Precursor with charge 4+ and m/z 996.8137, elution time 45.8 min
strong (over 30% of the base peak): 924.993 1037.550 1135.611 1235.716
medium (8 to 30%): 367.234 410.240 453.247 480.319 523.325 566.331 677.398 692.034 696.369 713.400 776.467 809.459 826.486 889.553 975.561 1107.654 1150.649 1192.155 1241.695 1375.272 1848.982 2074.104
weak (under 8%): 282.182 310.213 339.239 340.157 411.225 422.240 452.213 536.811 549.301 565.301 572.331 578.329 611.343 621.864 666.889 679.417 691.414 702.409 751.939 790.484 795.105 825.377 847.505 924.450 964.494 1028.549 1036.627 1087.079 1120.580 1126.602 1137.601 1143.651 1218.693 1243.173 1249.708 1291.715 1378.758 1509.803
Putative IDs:
- FLPQNILPLAQPAVVLPVPQPEIMEVPKAKDTVYTK, fairly confident, 90%
Molecular formula: C187H303N43O50S; Calculated mass: 3983.2210 Da; Precursor error: +1.2 ppm; Intensity explained: 78%; Cleavages seen: 17 of 35; Organism: Homo sapiens; Observed mass: 3983.226 Da; Order taken from the database: F1-I6, P8-L9, P12-V14, P19-Q20, P21-I23, P27-D31, T32-V33, Y34-K36
Peak labels:
282.18: int PLA
310.21: int VLP
367.23: int PAVV
410.24: int PLAQ
411.23: y3
422.24: int PVPQ
452.21: int PQPE
453.25: int LPQN
480.32: int PAVVL
565.30: int PQPEI
566.33: int PQNIL
578.33: int PLAQPA
611.34: y5
692.03: y18(3+)
696.37: b6-NH3
713.40: b6
795.11: y21(3+)
809.46: b7-NH3
826.49: b7
924.99: y16(2+)
1028.55: y18-H2O(2+)
1036.63: b9
1037.55: y18(2+)
1087.08: y19(2+)
1107.65: b10
1126.60: y20-H2O(2+)
1135.61: y20(2+)
1150.65: y10
1192.16: y21(2+)
1218.69: b11-NH3
1235.72: b11
1241.70: y22(2+)
1249.71: y11
1375.27: y25(2+)
1378.76: y12
1509.80: y13
1848.98: y16
2074.10: y18

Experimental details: organism=Homo sapiens. Conditions of this sample: material: breast milk. Tandem mass spectra were obtained by HCD.